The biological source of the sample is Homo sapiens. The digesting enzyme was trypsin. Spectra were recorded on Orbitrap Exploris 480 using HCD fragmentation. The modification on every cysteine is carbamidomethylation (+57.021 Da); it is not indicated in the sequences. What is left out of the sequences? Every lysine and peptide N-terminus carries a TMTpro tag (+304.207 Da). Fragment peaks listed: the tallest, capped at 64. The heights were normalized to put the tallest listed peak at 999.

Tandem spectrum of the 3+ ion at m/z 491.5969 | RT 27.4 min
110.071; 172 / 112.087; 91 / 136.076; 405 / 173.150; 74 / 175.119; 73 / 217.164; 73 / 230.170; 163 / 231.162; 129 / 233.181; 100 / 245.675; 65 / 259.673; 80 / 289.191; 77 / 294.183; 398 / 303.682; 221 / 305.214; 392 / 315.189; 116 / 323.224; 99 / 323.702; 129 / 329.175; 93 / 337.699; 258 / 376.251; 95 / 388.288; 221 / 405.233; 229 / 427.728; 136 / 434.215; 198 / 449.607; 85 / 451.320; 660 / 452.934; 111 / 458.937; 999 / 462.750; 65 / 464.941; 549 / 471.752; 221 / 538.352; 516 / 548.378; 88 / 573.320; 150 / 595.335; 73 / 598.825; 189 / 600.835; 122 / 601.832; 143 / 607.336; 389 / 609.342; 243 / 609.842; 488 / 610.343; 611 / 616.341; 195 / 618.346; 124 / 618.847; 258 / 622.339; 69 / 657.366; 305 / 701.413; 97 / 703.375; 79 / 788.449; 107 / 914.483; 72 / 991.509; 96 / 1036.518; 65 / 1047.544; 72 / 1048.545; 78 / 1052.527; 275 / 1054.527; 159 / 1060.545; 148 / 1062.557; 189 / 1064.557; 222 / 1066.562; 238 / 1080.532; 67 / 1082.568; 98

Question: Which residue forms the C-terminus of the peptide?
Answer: Lysine, K.

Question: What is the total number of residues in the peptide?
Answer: Residue count: 7.

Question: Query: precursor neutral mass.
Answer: 1471.769 Da, obtained as 3 × (m/z − 1.00728).

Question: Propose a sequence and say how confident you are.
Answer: RGS[Phospho]SYSK (confidence 0.98)

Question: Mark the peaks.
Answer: immonium R-NH3 = 112.087, immonium Y = 136.076, b1++ = 231.162, b2++ = 259.673, b3-H3PO4++ = 294.183, cleaved tag = 305.214, b4-H3PO4++ = 337.699, y1+ = 451.320, precursor-H3PO4+++ = 458.937, b6-H3PO4++ = 462.750, y2+ = 538.352, y3+ = 701.413, y4+ = 788.449, y6-H3PO4+ = 914.483

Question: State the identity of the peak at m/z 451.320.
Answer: The m/z 451.320 peak is y1+, meaning the last residue (K), charge 1+.

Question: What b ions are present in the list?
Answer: b1 and b2.

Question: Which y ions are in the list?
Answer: y1, y2, y3 and y4.